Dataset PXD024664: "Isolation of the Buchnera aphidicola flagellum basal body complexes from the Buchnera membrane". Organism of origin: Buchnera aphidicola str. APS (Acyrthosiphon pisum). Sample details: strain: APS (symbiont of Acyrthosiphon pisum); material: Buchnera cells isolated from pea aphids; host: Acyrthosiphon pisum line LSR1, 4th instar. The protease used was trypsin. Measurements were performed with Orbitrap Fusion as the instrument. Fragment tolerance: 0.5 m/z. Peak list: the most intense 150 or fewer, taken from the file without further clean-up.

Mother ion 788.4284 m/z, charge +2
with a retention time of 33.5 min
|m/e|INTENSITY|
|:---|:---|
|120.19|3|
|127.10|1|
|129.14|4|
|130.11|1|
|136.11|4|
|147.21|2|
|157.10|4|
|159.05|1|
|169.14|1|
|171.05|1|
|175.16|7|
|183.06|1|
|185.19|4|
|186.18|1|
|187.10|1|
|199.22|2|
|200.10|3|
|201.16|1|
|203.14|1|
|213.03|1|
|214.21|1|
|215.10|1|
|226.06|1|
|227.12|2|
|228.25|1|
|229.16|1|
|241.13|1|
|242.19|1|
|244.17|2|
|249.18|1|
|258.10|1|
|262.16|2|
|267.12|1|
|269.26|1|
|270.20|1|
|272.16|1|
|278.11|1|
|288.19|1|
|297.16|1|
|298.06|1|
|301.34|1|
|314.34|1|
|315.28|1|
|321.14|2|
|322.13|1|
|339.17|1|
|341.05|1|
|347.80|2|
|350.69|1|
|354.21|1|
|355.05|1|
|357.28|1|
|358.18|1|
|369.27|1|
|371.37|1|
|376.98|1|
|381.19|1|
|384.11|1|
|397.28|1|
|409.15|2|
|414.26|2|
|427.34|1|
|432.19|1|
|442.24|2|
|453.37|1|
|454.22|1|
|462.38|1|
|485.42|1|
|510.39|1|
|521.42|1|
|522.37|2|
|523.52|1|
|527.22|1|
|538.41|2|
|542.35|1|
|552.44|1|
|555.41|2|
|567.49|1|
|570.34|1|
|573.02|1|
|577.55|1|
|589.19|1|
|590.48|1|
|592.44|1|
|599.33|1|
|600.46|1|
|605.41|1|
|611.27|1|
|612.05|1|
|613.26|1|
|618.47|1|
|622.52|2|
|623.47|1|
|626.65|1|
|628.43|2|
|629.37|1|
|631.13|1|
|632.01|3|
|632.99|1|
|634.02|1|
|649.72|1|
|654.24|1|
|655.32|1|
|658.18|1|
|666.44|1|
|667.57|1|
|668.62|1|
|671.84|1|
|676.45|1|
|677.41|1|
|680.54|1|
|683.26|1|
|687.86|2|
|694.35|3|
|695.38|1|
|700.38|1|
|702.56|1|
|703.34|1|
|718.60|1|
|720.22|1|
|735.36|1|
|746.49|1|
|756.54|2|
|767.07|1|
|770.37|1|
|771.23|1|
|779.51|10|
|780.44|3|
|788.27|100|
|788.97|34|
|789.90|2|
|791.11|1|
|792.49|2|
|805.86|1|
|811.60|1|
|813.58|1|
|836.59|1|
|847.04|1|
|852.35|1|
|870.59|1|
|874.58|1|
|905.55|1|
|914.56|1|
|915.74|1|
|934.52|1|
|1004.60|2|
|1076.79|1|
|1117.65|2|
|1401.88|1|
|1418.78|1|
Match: AIEQLVLDRESFR
Probability correct: 0.99
Mods: none
Formula: C69H114N20O22
Bonds covered: 7 of 12
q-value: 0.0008
Source protein: Argininosuccinate synthase (argG, P57158)
Location: 291-303
Order taken from the database: A1-I2, V6-D8, R9-E10, S11-F12
Peak assignments: 175.16 [y1] | 409.15 [y3] | 694.35 [y5] | 185.19 [b2] | 314.34 [b3] | 442.24 [b4] | 555.41 [b5] | 1401.88 [b12] | 157.10 [a2] | 414.26 [a4] | 779.51 [parent-H2O(2+)] | 120.19 [F immonium] | 695.38 [y5 isotope]